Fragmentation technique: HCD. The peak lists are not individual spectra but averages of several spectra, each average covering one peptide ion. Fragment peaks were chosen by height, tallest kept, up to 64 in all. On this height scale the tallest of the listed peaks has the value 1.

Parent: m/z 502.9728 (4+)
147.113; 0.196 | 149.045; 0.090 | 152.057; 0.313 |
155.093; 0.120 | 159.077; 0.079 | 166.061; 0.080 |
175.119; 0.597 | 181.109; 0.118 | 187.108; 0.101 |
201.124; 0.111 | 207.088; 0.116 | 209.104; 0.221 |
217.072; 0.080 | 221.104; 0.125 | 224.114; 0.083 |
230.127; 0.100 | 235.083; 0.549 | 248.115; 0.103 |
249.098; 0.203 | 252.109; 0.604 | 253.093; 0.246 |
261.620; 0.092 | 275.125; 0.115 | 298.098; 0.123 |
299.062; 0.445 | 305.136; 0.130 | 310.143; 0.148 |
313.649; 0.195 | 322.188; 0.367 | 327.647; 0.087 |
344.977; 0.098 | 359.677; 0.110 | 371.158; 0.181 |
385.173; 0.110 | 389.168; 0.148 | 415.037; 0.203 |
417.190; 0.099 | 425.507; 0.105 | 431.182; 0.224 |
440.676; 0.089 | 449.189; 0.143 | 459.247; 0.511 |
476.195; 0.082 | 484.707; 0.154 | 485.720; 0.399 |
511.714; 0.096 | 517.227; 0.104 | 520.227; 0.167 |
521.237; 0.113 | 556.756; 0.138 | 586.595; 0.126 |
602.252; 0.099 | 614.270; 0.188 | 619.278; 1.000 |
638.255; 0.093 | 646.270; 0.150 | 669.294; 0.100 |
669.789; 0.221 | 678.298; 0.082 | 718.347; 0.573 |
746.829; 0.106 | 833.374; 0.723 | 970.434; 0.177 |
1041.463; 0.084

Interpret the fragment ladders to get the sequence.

The precursor appears at m/z 502.9728 with charge 4+; its neutral mass is 2007.862 Da.

y-ion series, C-terminus onward, starting at 19.018 (water plus a proton):
y1 175.119: +156.101 = R
y2 322.188: +147.069 = F
y3 459.247: +137.059 = H
y 619.278: +160.031 = a gap that fits C + G (order open)
y 718.347: +99.069 = V
y 833.374: +115.027 = D
y 970.434: +137.060 = H
y 1041.463: +71.029 = A
Delta (MH+ - last y): 967.41 = residues left unassigned

Take a proton (1.007) as the start and read the b series from the N-terminus:
b2 252.109: +251.102 = a gap that fits H + N (order open)
b3 389.168: +137.059 = H
b4 517.227: +128.059 = Q

Between the cleavages of b 517.227 and y 1041.463, by the precursor mass: 451.19 = residues left unassigned

These steps get as far as <gap 251.102>HQ<gap 451.19>AHDV<gap 160.031>HFR, leaving the gaps open.

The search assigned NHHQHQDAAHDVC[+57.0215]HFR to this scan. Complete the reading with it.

251.102 Da is NH, whose residues add up to 251.102.
451.19 Da is HQDA, whose residues add up to 451.182.
160.031 Da is C[+57.0215], whose residues add up to 160.031.
Total: 2007.862 Da calculated, 2007.862 Da from the precursor.

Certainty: near certain, 99%
Peaks accounted for: 175.119 y1, 181.109 int AH-CO, 209.104 int AH, 224.114 a2, 230.127 y3^2+, 235.083 b2-NH3, 252.109 b2, 253.093 int HD, 275.125 int HH, 298.098 int C[+57.0215]H, 310.143 y4^2+, 322.188 y2, 327.647 b5^2+, 359.677 y5^2+, 371.158 b3-H2O, 389.168 b3, 417.190 y6^2+, 431.182 b11^3+, 440.676 b7-NH3^2+, 449.189 b7^2+, 459.247 y3, 476.195 b8-NH3^2+, 484.707 b8^2+, 485.720 y7^2+, 511.714 b9-NH3^2+, 517.227 b4, 520.227 b9^2+, 521.237 y8^2+, 556.756 y9^2+, 586.595 y14^3+, 602.252 y4-NH3, 614.270 y10^2+, 619.278 y4, 646.270 b11^2+, 669.294 y11-H2O^2+, 669.789 y11-NH3^2+, 678.298 y11^2+, 718.347 y5, 746.829 y12^2+, 833.374 y6, 970.434 y7, 1041.463 y8